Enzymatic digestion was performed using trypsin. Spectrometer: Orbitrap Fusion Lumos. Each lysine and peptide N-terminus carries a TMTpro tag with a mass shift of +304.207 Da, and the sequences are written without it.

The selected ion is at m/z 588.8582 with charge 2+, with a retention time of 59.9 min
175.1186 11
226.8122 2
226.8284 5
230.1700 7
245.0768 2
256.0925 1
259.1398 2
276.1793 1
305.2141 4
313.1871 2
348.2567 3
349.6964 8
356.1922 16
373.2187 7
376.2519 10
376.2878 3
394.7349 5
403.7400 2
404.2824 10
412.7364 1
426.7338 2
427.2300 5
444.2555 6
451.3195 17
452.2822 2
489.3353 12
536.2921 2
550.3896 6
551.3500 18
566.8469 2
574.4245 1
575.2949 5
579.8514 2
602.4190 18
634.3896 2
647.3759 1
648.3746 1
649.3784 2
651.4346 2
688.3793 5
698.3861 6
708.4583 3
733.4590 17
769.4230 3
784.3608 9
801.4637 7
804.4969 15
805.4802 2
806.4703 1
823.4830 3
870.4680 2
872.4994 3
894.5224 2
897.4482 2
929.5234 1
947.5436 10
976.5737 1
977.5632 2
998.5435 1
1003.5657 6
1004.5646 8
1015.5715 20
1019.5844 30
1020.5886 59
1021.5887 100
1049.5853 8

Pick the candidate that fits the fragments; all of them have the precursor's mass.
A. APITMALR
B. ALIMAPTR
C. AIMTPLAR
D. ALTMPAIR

B, namely ALIMAPTR.

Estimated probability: 99%
Ion assignments:
175.12	y(1)
373.22	y(3)
444.26	y(4)
575.29	y(5)
688.38	y(6)
801.46	y(7)
376.25	b(1)
489.34	b(2)
602.42	b(3)
733.46	b(4)
804.50	b(5)
259.14	y(2)-NH3
356.19	y(3)-NH3
427.23	y(4)-NH3
348.26	a(1)
574.42	a(3)
579.85	prec-H2O++
305.21	cleaved tag